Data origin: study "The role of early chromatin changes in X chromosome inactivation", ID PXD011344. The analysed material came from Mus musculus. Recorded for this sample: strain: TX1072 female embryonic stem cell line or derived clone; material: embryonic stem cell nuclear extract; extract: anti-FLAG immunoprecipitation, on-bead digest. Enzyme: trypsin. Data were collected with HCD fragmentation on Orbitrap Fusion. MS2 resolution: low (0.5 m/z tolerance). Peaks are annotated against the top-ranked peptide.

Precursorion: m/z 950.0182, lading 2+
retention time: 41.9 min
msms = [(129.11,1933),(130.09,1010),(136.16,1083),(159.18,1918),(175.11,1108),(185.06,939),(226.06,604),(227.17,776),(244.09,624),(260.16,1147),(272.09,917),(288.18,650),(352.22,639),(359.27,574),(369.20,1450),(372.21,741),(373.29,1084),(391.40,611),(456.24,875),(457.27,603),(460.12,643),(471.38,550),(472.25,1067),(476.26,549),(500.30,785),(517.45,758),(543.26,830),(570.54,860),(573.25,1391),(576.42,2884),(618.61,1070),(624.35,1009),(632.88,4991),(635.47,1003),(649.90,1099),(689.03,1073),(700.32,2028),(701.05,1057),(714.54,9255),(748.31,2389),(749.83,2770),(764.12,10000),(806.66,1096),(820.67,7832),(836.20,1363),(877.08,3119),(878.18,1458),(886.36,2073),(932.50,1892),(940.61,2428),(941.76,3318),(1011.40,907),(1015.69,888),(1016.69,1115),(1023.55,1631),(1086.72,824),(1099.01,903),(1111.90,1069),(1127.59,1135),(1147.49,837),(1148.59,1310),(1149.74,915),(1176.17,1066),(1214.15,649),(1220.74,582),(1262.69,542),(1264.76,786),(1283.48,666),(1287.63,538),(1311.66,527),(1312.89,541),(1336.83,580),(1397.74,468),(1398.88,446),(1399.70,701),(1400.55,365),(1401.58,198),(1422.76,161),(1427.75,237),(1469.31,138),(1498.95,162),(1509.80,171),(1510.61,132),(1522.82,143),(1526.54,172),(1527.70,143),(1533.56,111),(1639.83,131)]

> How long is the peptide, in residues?
15 residues.

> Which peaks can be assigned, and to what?
y2 +LK 260.16; y3 +I 373.29; y4 +V 472.25; y5 +Y 635.47; y6 +L 748.31; y13++ 836.20; b7 886.36; b8 +H 1023.55; b9++ +Q 576.42; b10 +L 1264.76; b10++ 632.88; b11 +Y 1427.75; b11++ 714.54; b12++ +V 764.12; b13 +I 1639.83; b13++ 820.67; b14++ +L 877.08; y1-H2O 129.11; a11 1399.70; imm(Y) 136.16

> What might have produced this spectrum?
#1 LDRQNMQHQLYVILK (99%)

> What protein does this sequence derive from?
Centrosomal protein of 55 kDa (Cep55, Q8BT07), residues 367 to 381.

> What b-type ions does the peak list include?
b7, b8, b9, b10, b11, b12, b13 and b14.

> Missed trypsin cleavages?
1, C-terminal to R3.